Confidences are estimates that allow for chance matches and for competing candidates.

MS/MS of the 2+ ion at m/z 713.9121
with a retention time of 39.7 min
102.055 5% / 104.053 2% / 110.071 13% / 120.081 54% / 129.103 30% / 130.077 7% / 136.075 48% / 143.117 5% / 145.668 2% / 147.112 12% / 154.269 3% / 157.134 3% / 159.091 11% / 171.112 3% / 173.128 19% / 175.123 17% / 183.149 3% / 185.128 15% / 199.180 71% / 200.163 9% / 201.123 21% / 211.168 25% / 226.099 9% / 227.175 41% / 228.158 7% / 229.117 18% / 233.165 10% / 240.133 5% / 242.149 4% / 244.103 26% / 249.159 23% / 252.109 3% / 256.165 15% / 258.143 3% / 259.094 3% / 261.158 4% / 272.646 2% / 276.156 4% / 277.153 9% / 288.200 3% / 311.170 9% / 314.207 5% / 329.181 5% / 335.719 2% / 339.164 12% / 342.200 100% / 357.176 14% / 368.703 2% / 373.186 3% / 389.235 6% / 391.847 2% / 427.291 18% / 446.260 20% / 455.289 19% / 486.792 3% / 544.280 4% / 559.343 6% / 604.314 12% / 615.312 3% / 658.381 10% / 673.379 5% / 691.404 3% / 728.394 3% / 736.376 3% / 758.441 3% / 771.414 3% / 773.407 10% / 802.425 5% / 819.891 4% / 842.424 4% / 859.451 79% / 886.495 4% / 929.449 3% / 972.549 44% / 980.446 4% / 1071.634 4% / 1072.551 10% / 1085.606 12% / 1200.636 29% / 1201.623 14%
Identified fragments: 147.112 (y1 +K), 276.156 (y2 +E), 389.235 (y3 +L), 446.260 (y4 +G), 559.343 (y5 +L), 673.379 (y6 +N), 802.425 (y7 +E), 859.451 (y8 +G), 972.549 (y9 +L), 1085.606 (y10 +L), 1200.636 (y11 +D), 227.175 (b2 +LL), 342.200 (b3 +D), 455.289 (b4 +L), 129.103 (y1-H2O), 258.143 (y2-H2O), 842.424 (y8-NH3), 199.180 (a2), 314.207 (a3), 427.291 (a4), 143.117 (int. LG-CO), 171.112 (int. LG), 201.123 (int. LD-CO), 229.117 (int. LD), 339.164 (int. ENL-H2O), 357.176 (int. ENL), 102.055 (imm E)
Top hit: LLDLLGENLGLEK (confidence 99%)
Modifications: none | Formula: C64H111N15O21 | Share of listed intensity explained: 55% | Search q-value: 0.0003 | Precursor neutral mass: 1425.810 Da | Order taken from the database: none

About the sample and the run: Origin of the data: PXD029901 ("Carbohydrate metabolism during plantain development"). Species of origin: Musa AAB Group. Lyophilized fruit pulp; phenol extraction with ammonium acetate precipitation; 20 µg protein trypsin digested, C18 spin column cleanup; Ultimate 3000 UPLC with Q Exactive Orbitrap; label-free quantification in Progenesis with Mascot search. Recorded for this sample: material: fruit pulp; extract: phenol extraction, ammonium acetate precipitation, tryptic digest. Protease: trypsin. Acquisition instrument: Q Exactive.